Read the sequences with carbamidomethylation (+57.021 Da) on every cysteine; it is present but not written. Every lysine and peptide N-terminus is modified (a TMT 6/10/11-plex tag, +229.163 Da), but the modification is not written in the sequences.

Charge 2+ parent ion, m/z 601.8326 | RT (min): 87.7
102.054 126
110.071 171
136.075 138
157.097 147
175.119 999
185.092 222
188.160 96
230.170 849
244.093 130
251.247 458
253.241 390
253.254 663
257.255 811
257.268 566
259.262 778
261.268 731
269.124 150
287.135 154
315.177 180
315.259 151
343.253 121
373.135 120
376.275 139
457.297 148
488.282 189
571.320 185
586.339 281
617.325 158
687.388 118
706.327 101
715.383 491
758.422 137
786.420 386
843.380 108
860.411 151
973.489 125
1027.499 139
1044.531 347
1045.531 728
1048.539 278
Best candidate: LNEEALER
Confidence: high
Not ruled out: none
Modifications: only the fixed ones
Calculated mass: 1201.6506 Da
Share of listed intensity explained: 38%
Backbone bonds with an ion: 6 of 7
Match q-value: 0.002
Measured neutral mass: 1201.651 Da
Ion assignments: 175.119 is y(1) +R | 488.282 is y(4) +ALE | 617.325 is y(5) +E | 860.411 is y(7) +NE | 343.253 is b(1) +L | 457.297 is b(2) +N | 586.339 is b(3) +E | 715.383 is b(4) +E | 786.420 is b(5) +A | 287.135 is y(2)-NH3 | 843.380 is y(7)-NH3 | 315.259 is a(1) | 687.388 is a(4) | 758.422 is a(5) | 373.135 is internal-NEE | 102.054 is Imm-E | 230.170 is cleaved tag

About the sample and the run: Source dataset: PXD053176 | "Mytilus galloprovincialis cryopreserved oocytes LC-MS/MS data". The biological material was derived from Mytilus galloprovincialis. Conditions of this sample: material: oocytes; multiplexed conditions: seawater control, DMSO 1.5 M, ethylene glycol 1.5 M, each cryoprotectant with flash freezing or monitored slow freezing; fraction: 1. The protease here was trypsin. What were the spectra measured on? LTQ Orbitrap Elite.